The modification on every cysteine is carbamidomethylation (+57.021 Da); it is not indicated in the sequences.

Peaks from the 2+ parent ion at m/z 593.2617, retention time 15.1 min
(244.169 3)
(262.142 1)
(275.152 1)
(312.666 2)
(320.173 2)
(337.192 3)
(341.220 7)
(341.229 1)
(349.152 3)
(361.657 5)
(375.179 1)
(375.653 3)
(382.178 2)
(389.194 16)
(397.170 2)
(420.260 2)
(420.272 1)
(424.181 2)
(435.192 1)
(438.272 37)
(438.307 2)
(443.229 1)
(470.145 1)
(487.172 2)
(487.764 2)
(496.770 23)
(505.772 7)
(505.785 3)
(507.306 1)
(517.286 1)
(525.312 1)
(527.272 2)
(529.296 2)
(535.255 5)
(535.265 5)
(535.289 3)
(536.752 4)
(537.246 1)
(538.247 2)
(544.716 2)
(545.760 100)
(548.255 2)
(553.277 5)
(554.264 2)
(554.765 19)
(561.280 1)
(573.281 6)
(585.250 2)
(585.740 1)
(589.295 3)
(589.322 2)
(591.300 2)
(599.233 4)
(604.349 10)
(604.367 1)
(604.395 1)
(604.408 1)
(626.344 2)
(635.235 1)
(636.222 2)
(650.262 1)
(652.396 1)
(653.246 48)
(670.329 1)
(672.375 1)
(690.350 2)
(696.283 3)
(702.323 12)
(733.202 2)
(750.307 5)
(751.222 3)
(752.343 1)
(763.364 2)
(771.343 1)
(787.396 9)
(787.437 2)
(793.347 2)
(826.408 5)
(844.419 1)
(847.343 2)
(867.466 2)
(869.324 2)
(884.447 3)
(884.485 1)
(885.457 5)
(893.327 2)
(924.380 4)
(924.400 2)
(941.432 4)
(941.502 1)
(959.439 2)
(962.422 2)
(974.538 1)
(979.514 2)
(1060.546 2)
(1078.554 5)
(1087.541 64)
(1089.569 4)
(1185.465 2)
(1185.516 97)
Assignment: no confident match

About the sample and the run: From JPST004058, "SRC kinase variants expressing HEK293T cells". The material is from Homo sapiens. For digestion, trypsin was used.